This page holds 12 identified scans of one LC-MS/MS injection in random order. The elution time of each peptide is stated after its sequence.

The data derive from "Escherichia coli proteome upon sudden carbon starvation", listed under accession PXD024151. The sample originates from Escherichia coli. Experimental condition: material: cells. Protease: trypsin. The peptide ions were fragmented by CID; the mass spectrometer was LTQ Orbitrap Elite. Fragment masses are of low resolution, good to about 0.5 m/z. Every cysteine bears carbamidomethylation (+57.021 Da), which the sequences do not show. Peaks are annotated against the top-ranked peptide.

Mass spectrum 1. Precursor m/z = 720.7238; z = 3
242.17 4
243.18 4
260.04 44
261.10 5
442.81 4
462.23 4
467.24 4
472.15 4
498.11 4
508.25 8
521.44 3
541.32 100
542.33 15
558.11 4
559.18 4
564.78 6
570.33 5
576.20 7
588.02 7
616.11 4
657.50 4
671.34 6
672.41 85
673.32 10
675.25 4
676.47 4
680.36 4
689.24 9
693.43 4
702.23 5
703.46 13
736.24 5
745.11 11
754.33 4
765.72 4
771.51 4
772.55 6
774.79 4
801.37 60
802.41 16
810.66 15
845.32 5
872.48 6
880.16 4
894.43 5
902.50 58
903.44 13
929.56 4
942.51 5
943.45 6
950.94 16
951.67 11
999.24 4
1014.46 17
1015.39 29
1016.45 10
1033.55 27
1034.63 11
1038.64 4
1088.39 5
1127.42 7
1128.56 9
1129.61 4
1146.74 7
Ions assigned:
ion	m/z
y2	260.04
y5	541.32
y6	672.41
y8	902.50
y9	1033.55
b9	872.48
b10	943.45
b10²⁺	472.15
b11	1014.46
b11²⁺	508.25
b15²⁺	745.11
b16²⁺	810.66
y2-H2O	242.17
y10-H2O	1128.56
y7 or b8	801.37
y5 isotope	542.33
y6 isotope	673.32
y8 isotope	903.44
y9 isotope	1034.63
y10-H2O isotope	1129.61
Top hit: NKITDAASAAALMTEMPAIIK
Conf.: confident
Lower-ranked matches: n/a
Elution time: 138.8 minutes

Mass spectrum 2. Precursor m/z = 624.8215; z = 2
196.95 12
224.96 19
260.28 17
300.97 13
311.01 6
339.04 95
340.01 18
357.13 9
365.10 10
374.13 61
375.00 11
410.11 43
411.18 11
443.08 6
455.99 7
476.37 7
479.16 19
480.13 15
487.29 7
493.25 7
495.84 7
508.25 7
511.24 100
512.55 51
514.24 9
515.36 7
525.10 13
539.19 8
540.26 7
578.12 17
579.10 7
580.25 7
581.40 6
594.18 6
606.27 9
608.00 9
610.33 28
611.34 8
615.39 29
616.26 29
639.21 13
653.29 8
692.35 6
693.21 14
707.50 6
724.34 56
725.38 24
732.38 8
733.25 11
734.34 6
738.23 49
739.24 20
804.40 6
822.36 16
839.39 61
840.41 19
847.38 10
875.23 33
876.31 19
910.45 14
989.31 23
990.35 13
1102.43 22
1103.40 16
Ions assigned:
ion	m/z
y3	374.13
y4	511.24
y5	610.33
y6	724.34
y7	839.39
y8	910.45
y9²⁺	512.55
b2	224.96
b3	339.04
b4	410.11
b5	525.10
b6	639.21
b7	738.23
b8	875.23
b9	989.31
b10	1102.43
y3-NH3	357.13
y4-H2O	493.25
y7-NH3	822.36
b5-NH3	508.25
a2	196.95
a3	311.01
y3 isotope	375.00
b4 isotope	411.18
y5 isotope	611.34
y6 isotope	725.38
b7 isotope	739.24
y7 isotope	840.41
b8 isotope	876.31
b9 isotope	990.35
b10 isotope	1103.40
Top hit: [Gln->pyro-Glu]-QINADNVHNLK
Conf.: confident
Lower-ranked matches: n/a
Elution time: 58.4 minutes

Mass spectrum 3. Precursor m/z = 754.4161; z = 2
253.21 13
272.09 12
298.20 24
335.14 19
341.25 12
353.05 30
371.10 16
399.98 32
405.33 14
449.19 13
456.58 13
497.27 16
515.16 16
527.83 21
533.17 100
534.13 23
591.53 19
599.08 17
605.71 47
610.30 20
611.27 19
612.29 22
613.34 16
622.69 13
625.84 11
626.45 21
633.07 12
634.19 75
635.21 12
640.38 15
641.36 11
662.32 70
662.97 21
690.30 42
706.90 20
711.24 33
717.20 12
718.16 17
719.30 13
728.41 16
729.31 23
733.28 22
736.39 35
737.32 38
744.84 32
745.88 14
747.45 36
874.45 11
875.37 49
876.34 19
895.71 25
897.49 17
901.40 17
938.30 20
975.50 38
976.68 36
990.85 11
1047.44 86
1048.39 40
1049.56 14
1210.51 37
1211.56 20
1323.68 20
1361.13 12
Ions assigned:
ion	m/z
y5	533.17
y6	634.19
y7	747.45
y8	875.37
y10	1047.44
y11	1210.51
y11²⁺	605.71
y12	1323.68
y12²⁺	662.32
b3	298.20
b8	874.45
b9	975.50
y7-H2O	729.31
y5-H2O or y10-H2O²⁺	515.16
y5 isotope	534.13
y6 isotope	635.21
y8 isotope	876.34
y10 isotope	1048.39
y11 isotope	1211.56
Top hit: AILYGDKITPSMAK
Conf.: confident
Lower-ranked matches: n/a
Elution time: 75.9 minutes

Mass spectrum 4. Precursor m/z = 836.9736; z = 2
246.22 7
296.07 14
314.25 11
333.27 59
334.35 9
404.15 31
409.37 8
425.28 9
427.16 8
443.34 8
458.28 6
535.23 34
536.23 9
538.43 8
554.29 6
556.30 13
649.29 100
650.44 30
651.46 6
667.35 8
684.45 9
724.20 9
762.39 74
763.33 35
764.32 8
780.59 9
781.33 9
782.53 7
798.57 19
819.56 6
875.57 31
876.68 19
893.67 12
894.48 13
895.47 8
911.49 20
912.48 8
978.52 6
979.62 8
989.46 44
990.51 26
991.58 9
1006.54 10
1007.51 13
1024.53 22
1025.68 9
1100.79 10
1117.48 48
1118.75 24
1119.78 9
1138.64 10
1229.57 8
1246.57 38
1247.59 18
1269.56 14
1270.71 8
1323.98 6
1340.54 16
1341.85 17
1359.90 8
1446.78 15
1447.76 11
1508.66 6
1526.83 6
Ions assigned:
ion	m/z
y2	246.22
y3	333.27
y4	404.15
y5	535.23
y6	649.29
y7	762.39
y8	875.57
y9	989.46
y10	1117.48
y11	1246.57
y13	1446.78
y14²⁺	780.59
b3	314.25
b4	427.16
b5	556.30
b6	684.45
b8	911.49
b9	1024.53
b10	1138.64
b11	1269.56
b12	1340.54
b14	1526.83
y11-NH3	1229.57
b3-H2O	296.07
b4-H2O	409.37
b5-H2O	538.43
b6-NH3	667.35
b7-NH3	781.33
b8-NH3	894.48
b9-H2O	1006.54
b9-NH3	1007.51
b14-H2O	1508.66
y5 isotope	536.23
y6 isotope	650.44
y7 isotope	763.33
y8 isotope	876.68
b8-NH3 isotope	895.47
b8 isotope	912.48
y9 isotope	990.51
b9 isotope	1025.68
y11 isotope	1247.59
b11 isotope	1270.71
y13 isotope	1447.76
Top hit: ILSLEQNLLNMASVK
Conf.: confident
Lower-ranked matches: n/a
Elution time: 142.5 minutes

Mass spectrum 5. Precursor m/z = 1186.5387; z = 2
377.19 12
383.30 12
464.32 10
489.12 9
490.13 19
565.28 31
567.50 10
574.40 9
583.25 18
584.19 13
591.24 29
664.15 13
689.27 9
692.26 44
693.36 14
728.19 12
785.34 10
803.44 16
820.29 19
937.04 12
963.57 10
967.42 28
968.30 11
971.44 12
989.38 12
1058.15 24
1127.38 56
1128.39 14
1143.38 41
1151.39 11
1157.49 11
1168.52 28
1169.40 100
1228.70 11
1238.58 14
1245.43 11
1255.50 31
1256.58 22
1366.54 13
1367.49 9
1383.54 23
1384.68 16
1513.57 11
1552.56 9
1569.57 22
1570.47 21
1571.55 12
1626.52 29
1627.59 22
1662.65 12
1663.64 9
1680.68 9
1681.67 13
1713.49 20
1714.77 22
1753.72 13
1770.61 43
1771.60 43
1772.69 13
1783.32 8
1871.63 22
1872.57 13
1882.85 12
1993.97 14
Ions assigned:
ion	m/z
y5	490.13
y6	591.24
y7	692.26
y8	820.29
y9	967.42
y10	1127.38
y11	1255.50
y12	1383.54
y14	1569.57
y15	1626.52
y16	1713.49
y17	1770.61
y18	1871.63
y22²⁺	1143.38
b11	989.38
b13	1245.43
b15	1552.56
b16	1680.68
y12-NH3	1366.54
b8-H2O	728.19
b16-H2O	1662.65
y14²⁺ or b9-H2O	785.34
y17-NH3 or a17	1753.72
y7 isotope	693.36
y9 isotope	968.30
y10 isotope	1128.39
y11 isotope	1256.58
y12-NH3 isotope	1367.49
y12 isotope	1384.68
y14 isotope	1570.47
y15 isotope	1627.59
b16-H2O isotope	1663.64
y17 isotope	1771.60
y18 isotope	1872.57
Top hit: SGIGWTGSGGEQQCFQTTGAQSK
Conf.: confident
Lower-ranked matches: n/a
Elution time: 79.0 minutes

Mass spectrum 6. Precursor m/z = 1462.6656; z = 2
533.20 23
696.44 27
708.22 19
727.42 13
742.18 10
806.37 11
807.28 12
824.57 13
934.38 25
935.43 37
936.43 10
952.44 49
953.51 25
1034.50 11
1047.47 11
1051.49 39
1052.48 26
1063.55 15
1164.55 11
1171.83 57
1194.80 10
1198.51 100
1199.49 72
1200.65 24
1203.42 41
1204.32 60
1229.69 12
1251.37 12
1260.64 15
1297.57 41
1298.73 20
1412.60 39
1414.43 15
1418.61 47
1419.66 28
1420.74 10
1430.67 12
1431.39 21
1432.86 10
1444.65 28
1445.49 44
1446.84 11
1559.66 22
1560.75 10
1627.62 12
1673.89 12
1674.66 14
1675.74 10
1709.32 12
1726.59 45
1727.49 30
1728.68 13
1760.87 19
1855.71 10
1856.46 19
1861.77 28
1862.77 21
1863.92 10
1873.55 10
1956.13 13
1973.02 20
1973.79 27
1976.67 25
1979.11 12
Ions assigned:
ion	m/z
y5	533.20
y8	952.44
y9	1051.49
y10	1198.51
y11	1297.57
y12	1412.60
y13	1559.66
y15	1760.87
y16	1861.77
y17	1976.67
y21²⁺	1203.42
y22²⁺	1260.64
b10	1164.55
b11	1251.37
b14	1627.62
b15	1726.59
b16	1873.55
y7-H2O	806.37
y7-NH3	807.28
y8-H2O	934.38
y9-NH3	1034.50
b16-H2O	1855.71
y8 isotope	953.51
y9 isotope	1052.48
y10 isotope	1199.49
y11 isotope	1298.73
y13 isotope	1560.75
b15 isotope	1727.49
y16 isotope	1862.77
Top hit: YQLNPQGM[Oxidation]DTSNM[Oxidation]DVFVQQYADTVK
Conf.: confident
Lower-ranked matches: n/a
Elution time: 111.5 minutes

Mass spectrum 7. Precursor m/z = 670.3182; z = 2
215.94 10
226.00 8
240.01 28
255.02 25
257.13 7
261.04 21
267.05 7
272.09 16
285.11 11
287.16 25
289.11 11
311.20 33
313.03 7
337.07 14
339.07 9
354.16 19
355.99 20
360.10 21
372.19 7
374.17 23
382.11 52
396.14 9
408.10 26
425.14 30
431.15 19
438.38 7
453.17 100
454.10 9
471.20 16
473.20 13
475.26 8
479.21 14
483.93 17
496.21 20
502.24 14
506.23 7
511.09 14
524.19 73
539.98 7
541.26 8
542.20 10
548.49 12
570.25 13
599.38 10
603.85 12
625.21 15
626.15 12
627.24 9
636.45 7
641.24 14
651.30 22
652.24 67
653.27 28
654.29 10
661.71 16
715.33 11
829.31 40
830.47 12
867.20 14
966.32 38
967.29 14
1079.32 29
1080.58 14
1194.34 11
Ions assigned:
ion	m/z
y2	261.04
y3	374.17
y4	473.20
y6	715.33
y7	829.31
b4	511.09
b5	625.21
b5²⁺	313.03
b7	867.20
b9	1079.32
b3-H2O	355.99
y8²⁺ or b8²⁺	483.93
y8 or b8	966.32
y7 isotope	830.47
Top hit: DEEHNNQVLNK
Conf.: confident
Lower-ranked matches: n/a
Elution time: 16.0 minutes

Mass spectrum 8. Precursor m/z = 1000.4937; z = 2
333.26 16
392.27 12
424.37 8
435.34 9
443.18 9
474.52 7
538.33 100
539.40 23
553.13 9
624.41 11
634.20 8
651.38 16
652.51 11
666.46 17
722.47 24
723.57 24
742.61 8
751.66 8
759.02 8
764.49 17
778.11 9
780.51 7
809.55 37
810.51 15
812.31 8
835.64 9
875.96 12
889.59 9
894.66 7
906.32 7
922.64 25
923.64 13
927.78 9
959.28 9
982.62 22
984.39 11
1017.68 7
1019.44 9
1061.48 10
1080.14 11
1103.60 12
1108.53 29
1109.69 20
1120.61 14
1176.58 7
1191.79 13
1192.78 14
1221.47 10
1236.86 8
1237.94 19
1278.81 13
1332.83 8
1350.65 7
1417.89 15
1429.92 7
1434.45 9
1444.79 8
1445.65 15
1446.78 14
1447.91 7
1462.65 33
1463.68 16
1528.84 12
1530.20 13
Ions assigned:
ion	m/z
y4	538.33
y5	651.38
y6	722.47
y7	809.55
y8	922.64
y9	1108.53
y10	1236.86
y12	1528.84
b6	764.49
b9	1191.79
b10	1278.81
b12	1462.65
y3-NH3	424.37
b8-NH3	1061.48
b11-NH3	1332.83
b12-H2O	1444.79
b12-NH3	1445.65
y4 isotope	539.40
y7 isotope	810.51
y8 isotope	923.64
y9 isotope	1109.69
b12-NH3 isotope	1446.78
b12 isotope	1463.68
Top hit: LQDDEYQWLSALPFFK
Conf.: fairly confident
Lower-ranked matches: n/a
Elution time: 151.8 minutes

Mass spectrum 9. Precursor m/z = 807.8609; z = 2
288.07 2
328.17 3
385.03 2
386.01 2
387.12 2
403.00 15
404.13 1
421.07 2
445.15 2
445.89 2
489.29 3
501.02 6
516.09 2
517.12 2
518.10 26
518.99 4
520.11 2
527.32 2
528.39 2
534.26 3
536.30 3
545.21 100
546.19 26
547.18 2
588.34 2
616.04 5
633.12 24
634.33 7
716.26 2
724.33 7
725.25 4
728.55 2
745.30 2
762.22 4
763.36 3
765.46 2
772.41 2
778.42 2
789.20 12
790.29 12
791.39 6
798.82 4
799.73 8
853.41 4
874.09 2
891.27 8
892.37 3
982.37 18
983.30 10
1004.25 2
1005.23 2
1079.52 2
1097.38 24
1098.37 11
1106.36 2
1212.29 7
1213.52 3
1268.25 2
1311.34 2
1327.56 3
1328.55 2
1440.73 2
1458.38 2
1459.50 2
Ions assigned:
ion	m/z
y6	724.33
y7	853.41
y8	982.37
y9	1097.38
y10	1212.29
y11	1327.56
b2	288.07
b3	403.00
b4	518.10
b5	633.12
b6	762.22
b7	891.27
b8	1004.25
y9-H2O	1079.52
b3-H2O	385.03
b3-NH3	386.01
b4-NH3	501.02
b5-NH3	616.04
parent-H2O²⁺	798.82
b3 isotope	404.13
b4 isotope	518.99
y6 isotope	725.25
b7 isotope	892.37
y8 isotope	983.30
b8 isotope	1005.23
y9 isotope	1098.37
y11 isotope	1328.55
Top hit: RMDDDEEITYTAR
Conf.: confident
Lower-ranked matches: n/a
Elution time: 53.1 minutes

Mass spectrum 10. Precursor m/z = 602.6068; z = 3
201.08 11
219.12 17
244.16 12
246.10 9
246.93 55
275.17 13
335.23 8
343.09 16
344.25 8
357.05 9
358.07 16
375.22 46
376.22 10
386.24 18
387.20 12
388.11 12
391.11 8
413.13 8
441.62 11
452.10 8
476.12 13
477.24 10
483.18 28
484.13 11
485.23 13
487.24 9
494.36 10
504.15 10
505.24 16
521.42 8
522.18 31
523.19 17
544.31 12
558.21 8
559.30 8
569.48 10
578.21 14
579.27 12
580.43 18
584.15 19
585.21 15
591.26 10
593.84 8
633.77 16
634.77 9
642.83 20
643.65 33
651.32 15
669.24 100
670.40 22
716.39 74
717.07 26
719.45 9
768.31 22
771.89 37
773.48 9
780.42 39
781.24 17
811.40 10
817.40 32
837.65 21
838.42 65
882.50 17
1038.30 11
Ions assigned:
ion	m/z
y2	275.17
y4	483.18
y6	669.24
y6²⁺	335.23
y7	768.31
y8	882.50
y8²⁺	441.62
y10²⁺	578.21
y11²⁺	642.83
y12²⁺	716.39
y13²⁺	780.42
y14²⁺	837.65
b2	246.93
b3	375.22
b4	522.18
b8	1038.30
b3-H2O	357.05
b3-NH3	358.07
b4-H2O	504.15
b9²⁺ or y10-H2O²⁺	569.48
b5 or y6-H2O	651.32
b3 isotope	376.22
y4 isotope	484.13
y6 isotope	670.40
Top hit: MDQFECINVADAHQK
Conf.: confident
Lower-ranked matches: n/a
Elution time: 73.7 minutes

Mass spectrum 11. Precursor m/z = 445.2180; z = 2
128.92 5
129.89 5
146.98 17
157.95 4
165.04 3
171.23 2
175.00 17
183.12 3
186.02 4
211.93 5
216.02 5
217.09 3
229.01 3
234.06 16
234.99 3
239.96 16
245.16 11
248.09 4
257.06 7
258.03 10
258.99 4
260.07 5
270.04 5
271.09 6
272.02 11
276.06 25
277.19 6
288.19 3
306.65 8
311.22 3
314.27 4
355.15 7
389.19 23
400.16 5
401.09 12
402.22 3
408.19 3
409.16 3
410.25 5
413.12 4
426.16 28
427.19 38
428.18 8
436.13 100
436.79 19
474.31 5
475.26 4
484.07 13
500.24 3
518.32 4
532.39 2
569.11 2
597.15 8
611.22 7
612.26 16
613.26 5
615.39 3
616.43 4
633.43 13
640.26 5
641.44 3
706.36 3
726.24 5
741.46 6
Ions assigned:
ion	m/z
y1	146.98
y2	276.06
y3	389.19
y4	518.32
y5	633.43
b2	257.06
y2-H2O	258.03
y4-H2O	500.24
b2-NH3	239.96
b3-NH3	355.15
b4-NH3	484.07
b5-NH3	597.15
b6-NH3	726.24
a2	229.01
parent-H2O²⁺	436.13
Top hit: QQDEIEK
Conf.: confident
Lower-ranked matches: n/a
Elution time: 12.3 minutes

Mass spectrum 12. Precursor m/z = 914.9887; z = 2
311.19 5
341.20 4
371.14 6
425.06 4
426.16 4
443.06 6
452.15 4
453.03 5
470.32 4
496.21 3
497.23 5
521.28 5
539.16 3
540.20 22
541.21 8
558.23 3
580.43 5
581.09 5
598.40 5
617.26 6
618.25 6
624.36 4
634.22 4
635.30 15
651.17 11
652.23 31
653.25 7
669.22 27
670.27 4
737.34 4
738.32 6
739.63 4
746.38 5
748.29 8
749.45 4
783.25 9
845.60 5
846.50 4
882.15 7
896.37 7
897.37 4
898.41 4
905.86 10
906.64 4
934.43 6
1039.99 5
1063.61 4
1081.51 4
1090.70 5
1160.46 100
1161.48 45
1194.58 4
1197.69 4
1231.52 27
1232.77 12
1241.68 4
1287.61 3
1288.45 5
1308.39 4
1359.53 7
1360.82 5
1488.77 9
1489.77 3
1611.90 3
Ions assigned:
ion	m/z
y5	521.28
y6	635.30
y8	934.43
y10	1160.46
y11	1231.52
y12	1359.53
y13	1488.77
b3	341.20
b6	669.22
b9	1081.51
b10	1194.58
b11	1308.39
y6-H2O	617.26
b4-H2O	452.15
b4-NH3	453.03
b5-NH3	581.09
b6-H2O	651.17
b6-NH3	652.23
a7	738.32
y7 or b7-H2O	748.29
parent-H2O²⁺	905.86
b6-NH3 isotope	653.25
b6 isotope	670.27
y10 isotope	1161.48
y13 isotope	1489.77
Top hit: QVLEQAPEWLNGFVAK
Conf.: confident
Lower-ranked matches: n/a
Elution time: 135.6 minutes